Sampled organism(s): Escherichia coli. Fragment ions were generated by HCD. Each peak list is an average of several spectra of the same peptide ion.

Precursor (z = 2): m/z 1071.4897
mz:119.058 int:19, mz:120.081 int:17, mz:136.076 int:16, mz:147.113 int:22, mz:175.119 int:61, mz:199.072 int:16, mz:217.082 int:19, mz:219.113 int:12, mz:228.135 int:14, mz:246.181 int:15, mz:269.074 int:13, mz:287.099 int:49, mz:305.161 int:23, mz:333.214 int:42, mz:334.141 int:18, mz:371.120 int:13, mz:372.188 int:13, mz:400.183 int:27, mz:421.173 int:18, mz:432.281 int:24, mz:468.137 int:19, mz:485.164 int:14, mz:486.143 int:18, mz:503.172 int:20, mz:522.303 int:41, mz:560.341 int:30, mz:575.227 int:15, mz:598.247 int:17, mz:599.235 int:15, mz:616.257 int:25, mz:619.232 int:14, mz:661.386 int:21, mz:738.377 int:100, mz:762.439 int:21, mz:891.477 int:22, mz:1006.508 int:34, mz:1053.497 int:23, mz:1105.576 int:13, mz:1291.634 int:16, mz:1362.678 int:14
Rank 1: DTN(+0.98)GN(+0.98)LYAADVN(+0.98)ETTGAVSVK (99%)
Formula: C89H140N22O39
Theoretical neutral mass: 2140.9648 Da
Explained intensity: 43%
Backbone bonds with an ion: 13 of 20
Ion assignments: imm Y (136.076) | y1 (147.113) | b2-H2O (199.072) | b2 (217.082) | internal-GAV (228.135) | y2 (246.181) | y3 (333.214) | b4-H2O (371.120) | internal-YAAD (421.173) | y4 (432.281) | b5-H2O (486.143) | y6 (560.341) | b6-H2O (599.235) | y7 (661.386) | y8 (762.439) | y9 (891.477) | y10 (1006.508) | y11 (1105.576) | y13 (1291.634) | y14 (1362.678)